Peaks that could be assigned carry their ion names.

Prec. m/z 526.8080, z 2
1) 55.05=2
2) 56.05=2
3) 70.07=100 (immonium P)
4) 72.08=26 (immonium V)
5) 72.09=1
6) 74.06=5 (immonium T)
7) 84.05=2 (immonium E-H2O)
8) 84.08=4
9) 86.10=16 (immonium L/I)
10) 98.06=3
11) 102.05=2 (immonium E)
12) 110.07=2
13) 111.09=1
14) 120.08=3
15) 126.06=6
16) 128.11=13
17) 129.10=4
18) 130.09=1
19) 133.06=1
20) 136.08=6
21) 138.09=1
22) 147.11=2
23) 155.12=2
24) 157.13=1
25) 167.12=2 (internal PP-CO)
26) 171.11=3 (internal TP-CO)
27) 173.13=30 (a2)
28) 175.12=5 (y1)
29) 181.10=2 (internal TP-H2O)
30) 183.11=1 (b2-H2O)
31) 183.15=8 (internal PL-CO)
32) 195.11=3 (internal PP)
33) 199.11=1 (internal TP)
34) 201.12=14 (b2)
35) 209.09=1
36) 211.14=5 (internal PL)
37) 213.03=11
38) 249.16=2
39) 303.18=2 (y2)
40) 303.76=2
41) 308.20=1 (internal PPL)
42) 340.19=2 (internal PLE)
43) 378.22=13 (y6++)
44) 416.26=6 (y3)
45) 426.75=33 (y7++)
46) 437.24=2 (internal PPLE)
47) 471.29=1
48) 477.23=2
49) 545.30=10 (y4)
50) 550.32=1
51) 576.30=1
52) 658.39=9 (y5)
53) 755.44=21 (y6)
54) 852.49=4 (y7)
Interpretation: VTPPLEIQR 99%
PTMs: none
Chemical formula: C47H81N13O14
Precursor mass error: -1.1 ppm
Matched intensity: 81%
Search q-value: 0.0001
Taxon: Fructobacillus tropaeoli
Order not shown by the fragments: V1-T2

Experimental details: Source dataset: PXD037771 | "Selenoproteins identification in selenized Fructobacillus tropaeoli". This one is from Fructobacillus tropaeoli. Sample conditions: strain: CRL 2034; material: cell-free extract; medium: MRSf; time: 24 h growth; extract: size-exclusion chromatography selenium peak fraction, trypsin digest. For digestion, trypsin was used. The peptide ions were fragmented by HCD; the mass spectrometer was Q Exactive HF.